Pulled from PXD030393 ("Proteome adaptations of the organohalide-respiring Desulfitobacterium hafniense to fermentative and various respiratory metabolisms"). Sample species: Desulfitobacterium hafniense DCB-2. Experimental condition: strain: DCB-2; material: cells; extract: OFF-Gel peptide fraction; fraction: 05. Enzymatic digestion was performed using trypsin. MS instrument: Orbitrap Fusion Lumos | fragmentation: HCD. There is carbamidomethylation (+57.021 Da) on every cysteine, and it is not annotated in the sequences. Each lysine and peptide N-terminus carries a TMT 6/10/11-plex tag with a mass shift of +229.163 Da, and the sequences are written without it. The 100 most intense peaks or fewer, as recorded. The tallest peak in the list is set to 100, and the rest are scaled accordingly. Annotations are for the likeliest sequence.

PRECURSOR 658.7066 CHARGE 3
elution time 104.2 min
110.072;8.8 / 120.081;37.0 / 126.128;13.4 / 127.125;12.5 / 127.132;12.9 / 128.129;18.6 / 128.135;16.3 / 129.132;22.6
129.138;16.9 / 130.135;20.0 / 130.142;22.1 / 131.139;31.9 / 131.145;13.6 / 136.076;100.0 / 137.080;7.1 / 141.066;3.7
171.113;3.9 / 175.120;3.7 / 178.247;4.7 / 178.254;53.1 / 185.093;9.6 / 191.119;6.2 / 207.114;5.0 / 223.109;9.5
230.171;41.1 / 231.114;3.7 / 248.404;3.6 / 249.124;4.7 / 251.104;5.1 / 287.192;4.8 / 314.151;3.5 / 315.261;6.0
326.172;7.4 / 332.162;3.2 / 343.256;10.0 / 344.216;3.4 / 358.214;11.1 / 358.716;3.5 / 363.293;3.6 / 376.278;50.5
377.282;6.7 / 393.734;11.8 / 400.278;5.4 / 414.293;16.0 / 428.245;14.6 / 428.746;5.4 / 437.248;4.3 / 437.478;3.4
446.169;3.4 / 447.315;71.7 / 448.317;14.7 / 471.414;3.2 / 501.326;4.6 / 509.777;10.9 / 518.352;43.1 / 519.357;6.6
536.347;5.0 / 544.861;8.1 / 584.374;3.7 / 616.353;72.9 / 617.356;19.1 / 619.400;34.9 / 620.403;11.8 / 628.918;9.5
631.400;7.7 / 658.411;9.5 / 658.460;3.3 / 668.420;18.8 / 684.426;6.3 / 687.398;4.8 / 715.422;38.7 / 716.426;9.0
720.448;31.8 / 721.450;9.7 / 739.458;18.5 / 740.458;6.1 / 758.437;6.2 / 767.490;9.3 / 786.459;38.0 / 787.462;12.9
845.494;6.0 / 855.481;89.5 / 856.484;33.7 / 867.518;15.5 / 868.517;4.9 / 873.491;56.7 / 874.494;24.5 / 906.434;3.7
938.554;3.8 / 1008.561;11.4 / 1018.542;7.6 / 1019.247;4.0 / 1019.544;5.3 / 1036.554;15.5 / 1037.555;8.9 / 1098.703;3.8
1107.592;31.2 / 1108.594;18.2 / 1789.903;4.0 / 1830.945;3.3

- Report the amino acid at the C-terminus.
  Lysine, written K.

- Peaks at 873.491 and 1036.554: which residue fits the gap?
  Gap 163.063: tyrosine (Y), residue mass 163.063.

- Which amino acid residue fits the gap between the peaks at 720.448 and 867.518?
  The gap comes to 147.070. The residue that fits is phenylalanine (F), residue mass 147.068.

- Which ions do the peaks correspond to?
  376.278	y1+
447.315	y2+
518.352	y3+
619.400	y4+
720.448	y5+
867.518	y6+
938.554	y7+
287.192	b1+
400.278	b2+
501.326	b3+
616.353	b4+
715.422	b5+
786.459	b6+
873.491	b7+
1036.554	b8+
1107.592	b9+
855.481	b7-H2O+
1018.542	b8-H2O+
845.494	a7+
1008.561	a8+
171.113	VA internal
223.109	SY-CO internal
231.114	FT-H2O internal
249.124	FT internal
251.104	SY internal
120.081	F immonium
136.076	Y immonium
230.171	whole tag
126.128	reporter ion
127.125	reporter ion
127.132	reporter ion
128.129	reporter ion
128.135	reporter ion
129.132	reporter ion
129.138	reporter ion
130.135	reporter ion
130.142	reporter ion
131.139	reporter ion
131.145	reporter ion
137.080	Y immonium iso1
377.282	y1+ iso1
448.317	y2+ iso1
519.357	y3+ iso1
617.356	b4+ iso1
620.403	y4+ iso1
716.426	b5+ iso1
721.450	y5+ iso1
787.462	b6+ iso1
856.484	b7-H2O+ iso1
868.517	y6+ iso1
874.494	b7+ iso1
1019.544	b8-H2O+ iso1
1037.555	b8+ iso1
1108.594	b9+ iso1

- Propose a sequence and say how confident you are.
  GITDVASYAFTTAAK
Estimated confidence: secure, 99%

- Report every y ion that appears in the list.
  y1, y2, y3, y4, y5, y6 and y7.

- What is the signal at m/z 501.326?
  What appears at m/z 501.326 is b3+, namely the first 3 residues (GIT), charge 1+.

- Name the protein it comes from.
  Glycosyl transferase family 2 (Dhaf_4180, B8FTU6), residues 335 to 349.